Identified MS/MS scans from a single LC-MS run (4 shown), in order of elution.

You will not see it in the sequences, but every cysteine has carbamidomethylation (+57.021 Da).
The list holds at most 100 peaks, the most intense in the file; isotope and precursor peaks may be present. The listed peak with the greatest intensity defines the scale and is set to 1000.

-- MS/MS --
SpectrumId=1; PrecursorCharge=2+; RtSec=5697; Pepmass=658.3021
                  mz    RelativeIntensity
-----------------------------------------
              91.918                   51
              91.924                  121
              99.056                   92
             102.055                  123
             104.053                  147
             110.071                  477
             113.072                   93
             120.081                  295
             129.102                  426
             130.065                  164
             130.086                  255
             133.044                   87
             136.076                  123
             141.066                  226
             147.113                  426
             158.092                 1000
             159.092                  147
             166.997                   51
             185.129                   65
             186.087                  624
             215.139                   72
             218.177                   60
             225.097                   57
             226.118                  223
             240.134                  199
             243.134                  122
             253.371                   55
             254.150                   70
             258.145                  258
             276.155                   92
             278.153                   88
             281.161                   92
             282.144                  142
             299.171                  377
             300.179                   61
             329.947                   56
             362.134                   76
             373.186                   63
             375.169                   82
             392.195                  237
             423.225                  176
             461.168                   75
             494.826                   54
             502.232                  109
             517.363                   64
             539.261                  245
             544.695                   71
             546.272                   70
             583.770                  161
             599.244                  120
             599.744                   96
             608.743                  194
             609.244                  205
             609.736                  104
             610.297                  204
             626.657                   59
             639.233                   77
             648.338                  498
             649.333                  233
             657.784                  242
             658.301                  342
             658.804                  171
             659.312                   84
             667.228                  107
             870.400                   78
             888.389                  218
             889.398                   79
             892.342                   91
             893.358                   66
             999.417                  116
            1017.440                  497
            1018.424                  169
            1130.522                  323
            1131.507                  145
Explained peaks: y1 +K (147.113), y2 +M (278.153), y3 +N (392.195), y4 +F (539.261), y5 +A (610.297), y7 +S[+27.9949]Y (888.389), y8 +E (1017.440), y9 +L (1130.522), b2 +NA (186.087), b3 +L (299.171), y1-18 (129.102), y1-17 (130.086), y3-17 (375.169), y8-18 (999.417), b3-18 (281.161), b3-17 (282.144), a2 (158.092), precursor^2+ (658.301), int(AL) (185.129), int(LE-28) (215.139), int(LE) (243.134), imm. E (102.055), imm. M (104.053), imm. F (120.081), imm. Y (136.076), precursor^2+ iso1 (658.804), y7 iso1 (889.398)
Putative IDs:
- NALES[+27.9949]YAFNMK	0.90
Elemental formula: C58H86N14O19S
Theoretical neutral mass: 1314.5914 Da
Stretches of unproven order: N1-A2, S5-Y6

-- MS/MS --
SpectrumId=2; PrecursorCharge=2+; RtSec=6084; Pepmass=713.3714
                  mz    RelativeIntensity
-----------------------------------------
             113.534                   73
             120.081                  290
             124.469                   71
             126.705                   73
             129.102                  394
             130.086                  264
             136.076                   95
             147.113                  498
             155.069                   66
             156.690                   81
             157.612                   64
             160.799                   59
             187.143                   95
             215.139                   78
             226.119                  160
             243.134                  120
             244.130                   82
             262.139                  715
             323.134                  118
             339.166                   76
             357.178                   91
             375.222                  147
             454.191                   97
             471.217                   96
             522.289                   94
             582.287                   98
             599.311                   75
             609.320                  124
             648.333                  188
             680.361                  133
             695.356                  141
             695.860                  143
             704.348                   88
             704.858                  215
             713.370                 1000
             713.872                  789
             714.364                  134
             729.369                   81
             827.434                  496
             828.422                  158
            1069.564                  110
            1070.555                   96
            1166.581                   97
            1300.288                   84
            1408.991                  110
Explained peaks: y1 +K (147.113), y2 +D (262.139), y3 +I (375.222), y4 +F (522.289), y5 +S (609.320), y6 +A (680.361), y7 +F (827.434), y9 +NK (1069.564), b2 +[+27.9949]-TL (243.134), b3 +N (357.178), b4 +N (471.217), b5 +K (599.311), y1-18 (129.102), y1-17 (130.086), y2-18 (244.130), y10-17 (1166.581), b3-18 (339.166), b4-17 (454.191), b5-17 (582.287), a2 (215.139), precursor-17^2+ (704.858), precursor^2+ (713.370), imm. F (120.081), precursor^2+ iso1 (713.872)
Putative IDs:
- [+27.9949]-TLNNKFASFIDK	0.85
- none of these	0.15
Elemental formula: C65H100N16O20
Theoretical neutral mass: 1424.7300 Da
Stretches of unproven order: T1-L2

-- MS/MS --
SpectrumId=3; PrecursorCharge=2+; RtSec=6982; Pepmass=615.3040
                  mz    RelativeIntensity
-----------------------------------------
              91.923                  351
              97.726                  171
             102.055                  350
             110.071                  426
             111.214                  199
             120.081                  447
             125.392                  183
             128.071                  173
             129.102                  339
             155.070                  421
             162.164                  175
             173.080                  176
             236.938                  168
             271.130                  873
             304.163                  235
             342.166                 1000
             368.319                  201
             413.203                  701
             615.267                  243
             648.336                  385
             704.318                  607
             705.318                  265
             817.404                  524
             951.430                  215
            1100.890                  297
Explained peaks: y2 +ER (304.163), y6 (704.318), y7 +I (817.404), b2 +[+27.9949]-LE (271.130), b3 +A (342.166), b4 +A (413.203), imm. E (102.055), y6 iso1 (705.318)
Putative IDs:
- [+27.9949]-LEAAIAEAEER	0.90
Elemental formula: C51H84N14O21
Theoretical neutral mass: 1228.5935 Da
Source protein: Keratin, type II cytoskeletal 7 (KRT7, P08729)
Stretches of unproven order: L1-E2, A6-E9, E10-R11

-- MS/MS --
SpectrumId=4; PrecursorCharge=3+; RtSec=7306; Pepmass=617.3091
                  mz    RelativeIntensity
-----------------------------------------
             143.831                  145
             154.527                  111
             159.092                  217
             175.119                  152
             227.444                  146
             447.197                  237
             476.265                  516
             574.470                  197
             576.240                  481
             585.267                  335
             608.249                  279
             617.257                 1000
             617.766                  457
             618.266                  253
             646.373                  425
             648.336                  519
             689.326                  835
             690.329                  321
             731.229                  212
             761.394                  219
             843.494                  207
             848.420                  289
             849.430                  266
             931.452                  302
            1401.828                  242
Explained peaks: y1 +R (175.119), y4 +MVA (476.265), y6 +GI (646.373), y7 +D (761.394), y8 +S (848.420), b3 +[+27.9949]-RFD (447.197), b4 +E (576.240), b5 +I (689.326), b7 +LE (931.452), b5 iso1 (690.329), y8 iso1 (849.430)
Putative IDs:
- [+27.9949]-RFDEILEASDGIMVAR	0.85
- none of these	0.15
Elemental formula: C79H128N22O27S
Theoretical neutral mass: 1848.9040 Da
Source protein: Pyruvate kinase PKM (PKM, P14618)
Stretches of unproven order: R1-D3, L6-E7, G11-I12, M13-A15

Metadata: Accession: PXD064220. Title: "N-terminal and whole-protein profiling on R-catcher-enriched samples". In terms of species, the sample is from Homo sapiens. The sample: material: cell line lysate, R-catcher-enriched proteins; treatment: R-catcher pull-down (N-terminal arginylation binder); extract: whole-protein tryptic digest, high-pH RPLC fractionated; fraction: high-pH fraction 06. Digestion: trypsin. Mass spectrometer: Q Exactive. Fragmentation method: HCD.